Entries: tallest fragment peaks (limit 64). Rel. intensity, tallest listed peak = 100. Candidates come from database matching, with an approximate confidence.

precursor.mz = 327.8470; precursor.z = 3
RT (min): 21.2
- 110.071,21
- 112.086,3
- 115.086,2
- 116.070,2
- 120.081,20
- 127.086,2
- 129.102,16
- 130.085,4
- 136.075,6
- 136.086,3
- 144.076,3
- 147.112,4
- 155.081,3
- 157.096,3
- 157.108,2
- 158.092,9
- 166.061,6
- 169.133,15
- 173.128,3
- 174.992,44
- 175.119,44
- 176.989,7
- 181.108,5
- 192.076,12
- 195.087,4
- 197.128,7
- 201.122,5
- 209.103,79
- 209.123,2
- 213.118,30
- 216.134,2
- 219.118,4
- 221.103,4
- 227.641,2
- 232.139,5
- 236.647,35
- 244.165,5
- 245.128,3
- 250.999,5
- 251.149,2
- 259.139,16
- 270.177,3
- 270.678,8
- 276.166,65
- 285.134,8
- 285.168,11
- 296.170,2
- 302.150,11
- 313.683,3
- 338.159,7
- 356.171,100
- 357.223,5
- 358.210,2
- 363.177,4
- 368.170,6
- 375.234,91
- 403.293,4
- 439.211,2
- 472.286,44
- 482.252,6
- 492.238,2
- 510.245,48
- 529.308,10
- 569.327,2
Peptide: AHFPGPVTR
Confidence: near certain, 99%
Calculated mass: 980.5192 Da
Share of listed intensity explained: 76%
Bond coverage: 7 of 8
Residues whose order the peaks leave open: A1-H2
Peak annotations:
356.171,b3
375.234,y3
209.103,b2
276.166,y2
510.245,b5
472.286,y4
175.119,y1
236.647,y4++
110.071,immonium H
120.081,immonium F
259.139,y2-NH3
169.133,PV-CO internal
302.150,FPG internal
529.308,y5
158.092,y1-NH3
285.134,HF internal
338.159,b3-H2O
197.128,PV internal
482.252,a5
181.108,a2
357.223,y3-H2O
201.122,VT internal
313.683,y6++
173.128,VT-CO internal
112.086,immonium R-NH3
155.081,PG internal
245.128,FP internal
157.108,y1-H2O
439.211,HFPG internal
492.238,b5-H2O
227.641,y4-H2O++
358.210,y3-NH3
127.086,PG-CO internal

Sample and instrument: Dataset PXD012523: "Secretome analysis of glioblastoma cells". Organism of origin: Homo sapiens. Conditions of this sample: strain: LN308 glioblastoma cell line; material: conditioned medium (secretome); medium: serum-free DMEM; extract: ethanol-precipitated proteins, tryptic digest. The proteins were cleaved with trypsin. Fragmentation by HCD; spectra measured on Q Exactive.